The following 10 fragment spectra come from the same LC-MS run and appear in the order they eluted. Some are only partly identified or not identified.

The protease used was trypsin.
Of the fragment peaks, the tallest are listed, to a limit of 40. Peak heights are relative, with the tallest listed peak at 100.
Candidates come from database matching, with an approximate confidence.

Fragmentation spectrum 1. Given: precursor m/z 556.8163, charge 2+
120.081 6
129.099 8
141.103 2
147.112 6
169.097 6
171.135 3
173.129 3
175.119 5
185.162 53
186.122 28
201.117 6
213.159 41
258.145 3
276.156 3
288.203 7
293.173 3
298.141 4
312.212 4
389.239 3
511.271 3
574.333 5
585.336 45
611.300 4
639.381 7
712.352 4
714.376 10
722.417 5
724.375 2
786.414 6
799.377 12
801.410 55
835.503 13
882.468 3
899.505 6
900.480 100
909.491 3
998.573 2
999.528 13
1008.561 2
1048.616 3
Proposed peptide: IVVSEPAEIR
Assignment confidence: 90%
Observed mass: 1111.618 Da
Assigned peaks: internal PA-CO at 141.103, internal PA at 169.097, y1 at 175.119, a2 at 185.162, b2 at 213.159, y2 at 288.203, y5++ at 293.173, internal EPA at 298.141, y5 at 585.336, y6 at 714.376, y7 at 801.410, y8-H2O at 882.468, y8 at 900.480

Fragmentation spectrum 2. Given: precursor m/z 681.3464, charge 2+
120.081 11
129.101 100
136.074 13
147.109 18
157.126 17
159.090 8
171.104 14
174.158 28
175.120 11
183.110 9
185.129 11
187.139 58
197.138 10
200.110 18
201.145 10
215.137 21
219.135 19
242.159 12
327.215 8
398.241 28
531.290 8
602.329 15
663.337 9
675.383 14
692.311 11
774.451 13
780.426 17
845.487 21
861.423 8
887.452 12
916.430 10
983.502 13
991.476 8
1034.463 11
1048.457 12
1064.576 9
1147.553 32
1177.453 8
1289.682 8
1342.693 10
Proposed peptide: TILDNIHEGHVN
Assignment confidence: 60%
Observed mass: 1360.678 Da
Assigned peaks: b2 at 215.137, y6 at 692.311, y9 at 1034.463, y10 at 1147.553

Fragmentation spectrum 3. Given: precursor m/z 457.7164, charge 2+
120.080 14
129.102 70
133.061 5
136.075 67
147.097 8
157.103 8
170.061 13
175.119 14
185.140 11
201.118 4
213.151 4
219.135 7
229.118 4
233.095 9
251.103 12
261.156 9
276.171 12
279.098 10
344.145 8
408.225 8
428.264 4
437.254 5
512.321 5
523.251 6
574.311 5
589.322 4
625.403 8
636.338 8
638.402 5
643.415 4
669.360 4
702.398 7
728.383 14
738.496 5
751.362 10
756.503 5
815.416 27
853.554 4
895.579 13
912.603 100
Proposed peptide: YDLDFKN
Assignment confidence: 95%
Observed mass: 913.418 Da
Assigned peaks: immonium F at 120.080, y1 at 133.061, immonium Y at 136.075, a2 at 251.103, y2 at 261.156, b2 at 279.098, internal DLD at 344.145, y3 at 408.225, y4 at 523.251, y5 at 636.338, y6 at 751.362

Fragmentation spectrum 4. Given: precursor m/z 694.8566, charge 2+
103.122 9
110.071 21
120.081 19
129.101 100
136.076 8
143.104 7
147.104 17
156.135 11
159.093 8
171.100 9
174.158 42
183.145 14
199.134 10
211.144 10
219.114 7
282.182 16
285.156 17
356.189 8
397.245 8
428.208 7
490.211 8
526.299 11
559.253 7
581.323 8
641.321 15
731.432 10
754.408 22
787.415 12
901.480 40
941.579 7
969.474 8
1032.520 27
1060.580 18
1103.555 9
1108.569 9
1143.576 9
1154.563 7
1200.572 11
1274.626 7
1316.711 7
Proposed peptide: LGNAMFIDEHLK as its M+1 isotope
Assignment confidence: 99%
Observed mass: 1387.699 Da (M+1 peak)
Assigned peaks: immonium H at 110.071, immonium F at 120.081, y1-H2O at 129.101, b3 at 285.156, b4 at 356.189, y4 at 526.299, y5 at 641.321, y6 at 754.408, y7 at 901.480, y8 at 1032.520, y9 at 1103.555, y10-NH3 at 1200.572, y11 at 1274.626

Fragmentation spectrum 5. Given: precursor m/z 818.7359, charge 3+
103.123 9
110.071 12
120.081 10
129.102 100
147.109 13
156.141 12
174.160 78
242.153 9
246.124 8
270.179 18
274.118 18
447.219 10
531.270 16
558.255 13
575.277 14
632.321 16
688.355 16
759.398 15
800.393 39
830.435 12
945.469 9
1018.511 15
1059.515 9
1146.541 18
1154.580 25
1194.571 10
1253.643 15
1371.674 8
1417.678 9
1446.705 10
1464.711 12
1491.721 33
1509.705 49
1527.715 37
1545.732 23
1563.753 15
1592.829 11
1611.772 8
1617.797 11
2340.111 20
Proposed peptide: LN[+0.9840]GSLQEVHNTLSNDAAIQGNEK as its M+1 isotope
Assignment confidence: 85%
Observed mass: 2453.186 Da (M+1 peak)
Assigned peaks: immonium H at 110.071, y1-H2O at 129.102, y4 at 447.219, y5-NH3 at 558.255, y5 at 575.277, y6 at 688.355, y7 at 759.398, y8 at 830.435, y9 at 945.469, y10 at 1059.515, y11 at 1146.541, b11 at 1194.571, b14-NH3 at 1491.721, y15 at 1611.772, y22 at 2340.111

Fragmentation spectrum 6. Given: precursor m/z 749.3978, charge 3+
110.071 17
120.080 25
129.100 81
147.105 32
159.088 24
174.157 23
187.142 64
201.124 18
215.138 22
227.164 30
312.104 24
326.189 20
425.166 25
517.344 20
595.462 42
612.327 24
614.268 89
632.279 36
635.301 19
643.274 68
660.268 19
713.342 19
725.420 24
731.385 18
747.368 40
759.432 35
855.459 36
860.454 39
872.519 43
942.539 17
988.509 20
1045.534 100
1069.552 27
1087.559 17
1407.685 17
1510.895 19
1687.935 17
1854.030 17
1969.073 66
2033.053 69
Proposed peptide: SAKPVELTSSSIGQLDGWLEK as its M+1 isotope
Assignment confidence: 90%
Observed mass: 2245.172 Da (M+1 peak)
Assigned peaks: b7 at 725.420, y6 at 747.368, y7 at 860.454, y8 at 988.509, y9 at 1045.534, b11-H2O at 1069.552, b11 at 1087.559

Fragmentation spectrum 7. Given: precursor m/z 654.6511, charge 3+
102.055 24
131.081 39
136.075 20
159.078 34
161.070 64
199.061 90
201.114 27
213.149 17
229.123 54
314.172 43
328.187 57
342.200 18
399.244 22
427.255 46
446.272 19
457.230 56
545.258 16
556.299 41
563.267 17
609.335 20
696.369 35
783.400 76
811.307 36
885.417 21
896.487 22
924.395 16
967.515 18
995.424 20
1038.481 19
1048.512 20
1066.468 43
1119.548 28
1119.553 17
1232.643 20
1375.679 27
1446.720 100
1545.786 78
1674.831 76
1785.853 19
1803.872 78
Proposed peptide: SAEEVASDIAALSSYGTIR and a sodium ion in place of a proton (+21.982 Da), position not fixed by the fragments
Assignment confidence: 90%
Observed mass: 1960.931 Da
Assigned peaks: immonium E at 102.055, a2 at 131.081, immonium Y at 136.075, b2 at 159.078, y4 at 446.272, y5 at 609.335, y6 at 696.369, y7 at 783.400, b8 at 811.307, y8 at 896.487, b9 at 924.395, y9 at 967.515, b10 at 995.424, b11 at 1066.468, y13 at 1375.679, y14 at 1446.720, y15 at 1545.786, y16 at 1674.831, y17-H2O at 1785.853, y17 at 1803.872

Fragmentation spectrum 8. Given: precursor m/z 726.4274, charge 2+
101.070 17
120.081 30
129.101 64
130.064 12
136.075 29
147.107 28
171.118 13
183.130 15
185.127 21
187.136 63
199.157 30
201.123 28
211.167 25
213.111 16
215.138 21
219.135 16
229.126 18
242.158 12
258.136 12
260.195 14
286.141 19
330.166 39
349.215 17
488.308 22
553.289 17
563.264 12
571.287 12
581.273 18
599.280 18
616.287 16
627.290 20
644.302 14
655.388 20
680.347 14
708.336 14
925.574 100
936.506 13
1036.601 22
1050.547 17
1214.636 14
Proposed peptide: IGDLQPQIVN[+0.9840]LLK
Assignment confidence: 65%
Observed mass: 1450.840 Da
Assigned peaks: immonium Q at 101.070, y1-H2O at 129.101, y2 at 260.195, b3 at 286.141, y4 at 488.308, y8 at 925.574, y9-NH3 at 1036.601

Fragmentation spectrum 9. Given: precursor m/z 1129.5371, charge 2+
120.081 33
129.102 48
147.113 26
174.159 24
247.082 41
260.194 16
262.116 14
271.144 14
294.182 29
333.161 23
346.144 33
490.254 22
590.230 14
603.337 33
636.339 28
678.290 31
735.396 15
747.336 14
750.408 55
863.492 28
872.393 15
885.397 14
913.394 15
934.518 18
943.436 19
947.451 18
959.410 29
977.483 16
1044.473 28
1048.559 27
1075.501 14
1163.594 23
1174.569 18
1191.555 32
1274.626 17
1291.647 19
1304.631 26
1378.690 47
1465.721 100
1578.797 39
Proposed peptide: MDVFNALSSQDNALFLDDLK as its M+2 isotope
Assignment confidence: 75%
Also possible: MDVFN[+0.9840]ALSSQDNALFLDDLK as its M+1 isotope [15%]
A deamidated peptide is hard to tell from a heavier isotope of the unmodified one.
Observed mass: 2257.060 Da (M+2 peak)
Assigned peaks, taking the likeliest candidate: immonium F at 120.081, y1-H2O at 129.102, y1 at 147.113, y2 at 260.194, internal FN at 262.116, b3 at 346.144, y4 at 490.254, b5-NH3 at 590.230, y5 at 603.337, b6 at 678.290, y6 at 750.408, y7 at 863.492, y8 at 934.518, y17-NH3++ at 947.451, y9 at 1048.559, b10-H2O at 1075.501, y10 at 1163.594, y11-NH3 at 1274.626, y11 at 1291.647, y12 at 1378.690, y13 at 1465.721, y14 at 1578.797

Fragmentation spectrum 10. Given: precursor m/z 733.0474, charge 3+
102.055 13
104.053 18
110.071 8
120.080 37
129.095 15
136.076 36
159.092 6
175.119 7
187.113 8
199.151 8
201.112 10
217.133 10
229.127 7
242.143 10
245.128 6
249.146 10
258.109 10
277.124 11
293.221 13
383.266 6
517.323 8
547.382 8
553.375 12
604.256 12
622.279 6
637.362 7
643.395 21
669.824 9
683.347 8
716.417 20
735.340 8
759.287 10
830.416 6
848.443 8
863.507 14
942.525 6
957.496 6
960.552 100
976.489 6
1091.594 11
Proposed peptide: ELTYDLLQEMPFLNQTIK as its M+1 isotope
Assignment confidence: 90%
Observed mass: 2196.120 Da (M+1 peak)
Assigned peaks: a1 at 102.055, immonium M at 104.053, immonium F at 120.080, immonium Y at 136.076, internal PF-CO at 217.133, internal PF at 245.128, internal QE at 258.109, b5-H2O at 604.256, b5 at 622.279, y6 at 716.417, b7-H2O at 830.416, b7 at 848.443, y7 at 863.507, y8-H2O at 942.525, y8 at 960.552, b8 at 976.489, y9 at 1091.594